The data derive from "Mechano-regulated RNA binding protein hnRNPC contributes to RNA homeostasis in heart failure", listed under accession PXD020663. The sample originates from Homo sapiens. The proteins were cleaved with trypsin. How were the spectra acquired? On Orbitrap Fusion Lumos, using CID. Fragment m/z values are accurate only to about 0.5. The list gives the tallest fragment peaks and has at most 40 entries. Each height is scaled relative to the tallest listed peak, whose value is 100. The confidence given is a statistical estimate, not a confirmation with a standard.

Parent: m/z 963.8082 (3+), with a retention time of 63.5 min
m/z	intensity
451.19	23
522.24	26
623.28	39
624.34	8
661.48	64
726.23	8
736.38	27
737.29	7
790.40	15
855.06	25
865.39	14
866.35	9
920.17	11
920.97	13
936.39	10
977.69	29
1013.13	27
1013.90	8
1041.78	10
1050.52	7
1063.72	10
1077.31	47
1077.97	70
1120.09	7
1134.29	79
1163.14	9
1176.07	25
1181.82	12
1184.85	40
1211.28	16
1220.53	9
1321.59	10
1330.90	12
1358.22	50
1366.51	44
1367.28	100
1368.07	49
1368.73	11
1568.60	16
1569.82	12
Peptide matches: {"(+304.21)-EMNERLEDEEEMNAELTAK(+304.21)": "high, 99%"}
Mods: a TMTpro tag on the N-terminus and a TMTpro tag on K19
Formula: C107[13C]14H199N27[15N]4O45S2
Theoretical neutral mass: 2888.4029 Da
Mass error: -0.0 ppm
Share of listed intensity explained: 58%
Cleavages seen: 13 of 18
Marked peaks:
| m/z | ion |
|---|---|
| 451.19 | y1 |
| 522.24 | y2 |
| 623.28 | y3 |
| 624.34 | y3 13C |
| 661.48 | b8 2+ |
| 726.23 | b9 2+ |
| 736.38 | y4 |
| 737.29 | y4 13C |
| 790.40 | b10 2+ |
| 855.06 | b11 2+ |
| 865.39 | y5 |
| 866.35 | y5 13C |
| 920.17 | b12 2+ |
| 936.39 | y6 or a5 |
| 977.69 | b13 2+ |
| 1013.13 | b14 2+ |
| 1041.78 | y15 2+ |
| 1050.52 | y7 |
| 1077.97 | b15 2+ |
| 1134.29 | b16 2+ |
| 1163.14 | y17 2+ |
| 1184.85 | b17 2+ |
| 1321.59 | b8 |
| 1568.60 | y11 |